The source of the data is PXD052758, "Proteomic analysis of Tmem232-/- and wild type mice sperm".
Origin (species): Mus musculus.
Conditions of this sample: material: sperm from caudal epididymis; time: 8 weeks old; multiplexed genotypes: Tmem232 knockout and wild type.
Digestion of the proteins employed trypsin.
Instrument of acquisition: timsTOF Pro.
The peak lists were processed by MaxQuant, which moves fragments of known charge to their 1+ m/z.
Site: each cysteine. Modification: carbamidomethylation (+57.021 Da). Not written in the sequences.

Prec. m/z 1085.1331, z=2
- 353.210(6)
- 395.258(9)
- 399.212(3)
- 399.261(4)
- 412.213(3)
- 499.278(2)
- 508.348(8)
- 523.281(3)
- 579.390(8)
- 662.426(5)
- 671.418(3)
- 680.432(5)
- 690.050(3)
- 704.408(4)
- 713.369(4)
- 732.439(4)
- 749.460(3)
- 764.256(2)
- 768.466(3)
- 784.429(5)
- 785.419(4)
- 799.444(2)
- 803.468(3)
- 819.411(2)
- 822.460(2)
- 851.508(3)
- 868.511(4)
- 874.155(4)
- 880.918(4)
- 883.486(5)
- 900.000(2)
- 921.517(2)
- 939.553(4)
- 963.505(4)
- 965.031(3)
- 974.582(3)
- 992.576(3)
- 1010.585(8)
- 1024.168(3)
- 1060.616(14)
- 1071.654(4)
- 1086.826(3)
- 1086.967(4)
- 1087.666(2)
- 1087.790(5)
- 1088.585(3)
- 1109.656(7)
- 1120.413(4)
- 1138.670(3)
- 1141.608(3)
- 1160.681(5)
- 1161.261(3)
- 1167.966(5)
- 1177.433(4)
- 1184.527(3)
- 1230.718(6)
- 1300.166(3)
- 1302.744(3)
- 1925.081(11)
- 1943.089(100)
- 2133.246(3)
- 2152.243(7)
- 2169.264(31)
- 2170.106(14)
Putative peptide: IIPAIATSTAAVSGLVALEMIK [secure, 99%]
PTMs: none; Molecular formula: C98H173N23O29S; Precursor mass error: +1.2 ppm; Intensity explained: 58%; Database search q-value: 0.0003; Organism: Mus musculus; Order not fixed by the main ion series: P3-A4, S8-T9, S13-L15, A17-K22
Fragment assignments: 395.258: b4, 508.348: b5, 579.390: b6, 662.426: b7-H2O, 680.432: b7, 704.408: y6, 749.460: b8-H2O, 803.468: y7, 822.460: y17-H2O++, 868.511: b9, 939.553: b10, 992.576: b11-H2O, 1010.585: b11, 1060.616: y10, 1109.656: b12, 1230.718: y12, 1925.081: y20-H2O, 1943.089: y20, 2169.264: precursor